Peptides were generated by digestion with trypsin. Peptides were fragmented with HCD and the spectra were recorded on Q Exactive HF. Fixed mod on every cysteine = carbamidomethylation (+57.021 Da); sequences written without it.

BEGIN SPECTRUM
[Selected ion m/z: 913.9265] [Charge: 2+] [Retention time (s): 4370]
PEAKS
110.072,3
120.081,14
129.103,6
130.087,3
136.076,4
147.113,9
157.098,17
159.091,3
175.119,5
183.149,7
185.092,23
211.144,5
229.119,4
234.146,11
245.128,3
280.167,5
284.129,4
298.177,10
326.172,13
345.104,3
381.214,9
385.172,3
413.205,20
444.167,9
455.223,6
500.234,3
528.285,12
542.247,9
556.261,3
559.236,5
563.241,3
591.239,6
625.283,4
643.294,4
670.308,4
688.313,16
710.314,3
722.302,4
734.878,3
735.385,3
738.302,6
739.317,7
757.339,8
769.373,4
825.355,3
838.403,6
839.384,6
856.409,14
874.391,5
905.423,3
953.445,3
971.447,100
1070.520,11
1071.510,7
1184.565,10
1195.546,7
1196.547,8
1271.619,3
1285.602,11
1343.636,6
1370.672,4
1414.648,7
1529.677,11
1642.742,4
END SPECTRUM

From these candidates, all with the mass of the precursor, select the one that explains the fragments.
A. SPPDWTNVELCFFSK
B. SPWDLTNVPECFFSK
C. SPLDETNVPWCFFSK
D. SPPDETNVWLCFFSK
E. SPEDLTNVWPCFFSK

C
Looking at matched b and y ions, we get 7 for A, 7 for B, 19 for C, 7 for D and 15 for E.

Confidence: 99%
Peak identities:
m/z 120.081: F immonium
m/z 129.103: y1-18
m/z 130.087: y1-17
m/z 147.113: y1
m/z 157.098: a2
m/z 159.091: W immonium
m/z 183.149: int PL-28
m/z 185.092: b2
m/z 211.144: int PL
m/z 229.119: int LD
m/z 234.146: y2
m/z 280.167: b3-18
m/z 298.177: b3
m/z 326.172: int PLD
m/z 381.214: y3
m/z 413.205: b4
m/z 528.285: y4
m/z 542.247: b5
m/z 556.261: int PLDET
m/z 591.239: int PWCF
m/z 625.283: b6-18
m/z 643.294: b6
m/z 670.308: y5-18
m/z 688.313: y5
m/z 757.339: b7
m/z 838.403: b8-18
m/z 839.384: b8-17
m/z 856.409: b8
m/z 874.391: y6
m/z 971.447: y7
m/z 1070.520: y8
m/z 1184.565: y9
m/z 1285.602: y10
m/z 1414.648: y11
m/z 1529.677: y12